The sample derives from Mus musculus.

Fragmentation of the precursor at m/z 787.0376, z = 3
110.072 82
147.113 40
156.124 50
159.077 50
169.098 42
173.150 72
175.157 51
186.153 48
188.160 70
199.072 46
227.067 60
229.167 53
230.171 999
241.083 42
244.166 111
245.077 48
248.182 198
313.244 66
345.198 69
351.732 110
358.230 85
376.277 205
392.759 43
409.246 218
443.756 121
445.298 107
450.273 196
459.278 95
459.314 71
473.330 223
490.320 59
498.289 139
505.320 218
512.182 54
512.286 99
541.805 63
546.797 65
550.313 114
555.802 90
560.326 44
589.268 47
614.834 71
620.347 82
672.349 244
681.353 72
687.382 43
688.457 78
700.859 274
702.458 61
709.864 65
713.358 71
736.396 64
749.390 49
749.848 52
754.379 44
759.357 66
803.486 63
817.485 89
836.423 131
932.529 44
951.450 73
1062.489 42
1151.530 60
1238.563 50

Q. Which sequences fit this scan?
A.
* (+229.16)-K(+229.16)DDS(+79.97)HSAEDSEDEK(+229.16): 99%

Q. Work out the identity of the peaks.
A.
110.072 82 H immonium
147.113 40 ?
156.124 50 ?
159.077 50 ?
169.098 42 ?
173.150 72 ?
175.157 51 ?
186.153 48 ?
188.160 70 ?
199.072 46 ?
227.067 60 ?
229.167 53 ?
230.171 999 tag ion
241.083 42 ?
244.166 111 ?
245.077 48 ?
248.182 198 ?
313.244 66 ?
345.198 69 ?
351.732 110 b2++
358.230 85 ?
376.277 205 y1
392.759 43 ?
409.246 218 b3++
443.756 121 b4-H3PO4++
445.298 107 ?
450.273 196 ?
459.278 95 ?
459.314 71 ?
473.330 223 ?
490.320 59 ?
498.289 139 ?
505.320 218 y2
512.182 54 ?
512.286 99 b5-H3PO4++
541.805 63 ?
546.797 65 ?
550.313 114 ?
555.802 90 b6-H3PO4++
560.326 44 ?
589.268 47 ?
614.834 71 ?
620.347 82 y3
672.349 244 ?
681.353 72 ?
687.382 43 ?
688.457 78 ?
700.859 274 ?
702.458 61 b2
709.864 65 ?
713.358 71 b9-H3PO4++
736.396 64 ?
749.390 49 y4
749.848 52 ?
754.379 44 precursor-H3PO4+++
759.357 66 ?
803.486 63 ?
817.485 89 b3
836.423 131 y5
932.529 44 ?
951.450 73 y6
1062.489 42 y7-H2O
1151.530 60 y8
1238.563 50 y9

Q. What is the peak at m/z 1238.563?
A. The ion at m/z 1238.563 is y9, corresponding to the last 9 residues (SAEDSEDEK), charge 1+.

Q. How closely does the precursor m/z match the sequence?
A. Calc. m/z 787.0350, error +3.3 ppm.

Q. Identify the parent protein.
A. Nuclear ubiquitous casein and cyclin-dependent kinase substrate 1 (Nucks1, Q80XU3), residues 70 to 83.

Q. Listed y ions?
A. y1, y2, y3, y4, y5, y6, y8 and y9.